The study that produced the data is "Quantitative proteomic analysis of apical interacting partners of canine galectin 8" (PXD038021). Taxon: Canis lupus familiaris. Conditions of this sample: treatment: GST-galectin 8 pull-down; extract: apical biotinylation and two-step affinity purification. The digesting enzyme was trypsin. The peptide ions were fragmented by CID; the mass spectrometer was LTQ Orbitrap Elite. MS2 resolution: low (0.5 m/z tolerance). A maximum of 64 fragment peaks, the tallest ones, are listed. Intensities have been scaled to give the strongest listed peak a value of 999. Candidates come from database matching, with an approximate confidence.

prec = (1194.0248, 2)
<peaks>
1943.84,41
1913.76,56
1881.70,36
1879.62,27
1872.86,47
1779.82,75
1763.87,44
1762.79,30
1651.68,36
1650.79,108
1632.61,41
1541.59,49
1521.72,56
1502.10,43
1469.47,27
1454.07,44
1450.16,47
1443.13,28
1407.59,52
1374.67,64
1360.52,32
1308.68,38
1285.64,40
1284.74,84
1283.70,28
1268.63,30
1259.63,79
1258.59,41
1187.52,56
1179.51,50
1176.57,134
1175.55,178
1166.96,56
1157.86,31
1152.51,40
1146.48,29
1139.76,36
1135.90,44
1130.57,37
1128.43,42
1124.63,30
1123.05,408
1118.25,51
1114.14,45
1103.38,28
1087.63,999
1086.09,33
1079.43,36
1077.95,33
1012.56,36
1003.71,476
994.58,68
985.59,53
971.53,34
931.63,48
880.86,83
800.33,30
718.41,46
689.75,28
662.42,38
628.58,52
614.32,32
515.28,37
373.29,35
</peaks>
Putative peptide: AAAPAPEEEM[Oxidation]DEC[Carbamidomethyl]E[Methyl]QALAAEPK [75%]; alternatively AAAPAPEEEM[Oxidation]DE[Methyl]C[Carbamidomethyl]EQALAAEPK [10%]
These differ only in where the modification sits.
Measured neutral mass: 2386.035 Da
Fragment matches (first sequence): 373.29: y3 | 515.28: y5 | 628.58: y6 | 1130.57: y10 | 1259.63: y11 | 1374.67: y12 | 1521.72: y13 | 1650.79: y14 | 1779.82: y15 | 1003.71: y17 2+ | 1087.63: y19 2+ | 1123.05: y20 2+ | 1128.43: b11 | 1872.86: b17 | 1943.84: b18 | 1762.79: y15-NH3 | 985.59: a10 | 1651.68: y14 iso1